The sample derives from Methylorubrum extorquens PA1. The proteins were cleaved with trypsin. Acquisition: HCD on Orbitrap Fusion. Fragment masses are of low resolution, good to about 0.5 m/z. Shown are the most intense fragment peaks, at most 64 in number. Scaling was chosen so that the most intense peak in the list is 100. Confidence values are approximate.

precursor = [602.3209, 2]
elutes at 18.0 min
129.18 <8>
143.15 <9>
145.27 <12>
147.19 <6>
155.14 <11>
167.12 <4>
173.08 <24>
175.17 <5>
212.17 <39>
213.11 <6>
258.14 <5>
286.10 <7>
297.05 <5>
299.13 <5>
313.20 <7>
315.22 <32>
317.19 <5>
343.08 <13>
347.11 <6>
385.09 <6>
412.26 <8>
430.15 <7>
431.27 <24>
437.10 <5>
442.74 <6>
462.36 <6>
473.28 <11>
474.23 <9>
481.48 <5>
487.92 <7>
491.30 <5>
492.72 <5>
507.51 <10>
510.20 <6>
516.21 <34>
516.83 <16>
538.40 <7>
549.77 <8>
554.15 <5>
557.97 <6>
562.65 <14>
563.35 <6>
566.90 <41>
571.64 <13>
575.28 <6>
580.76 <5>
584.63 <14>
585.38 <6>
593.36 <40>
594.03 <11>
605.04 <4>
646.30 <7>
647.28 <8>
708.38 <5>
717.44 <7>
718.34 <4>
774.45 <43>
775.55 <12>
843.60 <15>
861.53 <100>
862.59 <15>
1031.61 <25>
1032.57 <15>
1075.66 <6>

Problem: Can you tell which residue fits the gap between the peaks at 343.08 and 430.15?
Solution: The gap amounts to 87.07; the matching residue is serine (S) at residue mass 87.03.

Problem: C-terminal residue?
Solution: Lysine, i.e. K.

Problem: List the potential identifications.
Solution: ATGLSGDEGLRK
Confidence: 0.99

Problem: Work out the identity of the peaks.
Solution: 129.18 y1-H2O, 145.27 a2, 147.19 y1, 155.14 b2-H2O, 173.08 b2, 212.17 b3-H2O, 286.10 y2-NH3, 315.22 a4, 343.08 b4, 412.26 b5-H2O, 430.15 b5, 431.27 y8^2, 473.28 y4, 487.92 y9^2, 507.51 y10-H2O^2, 516.21 y10^2, 566.90 y11^2, 593.36 prec-H2O^2, 717.44 y6, 774.45 y7, 775.55 y7 isotope, 861.53 y8, 862.59 y8 isotope, 1031.61 y10, 1032.57 y10 isotope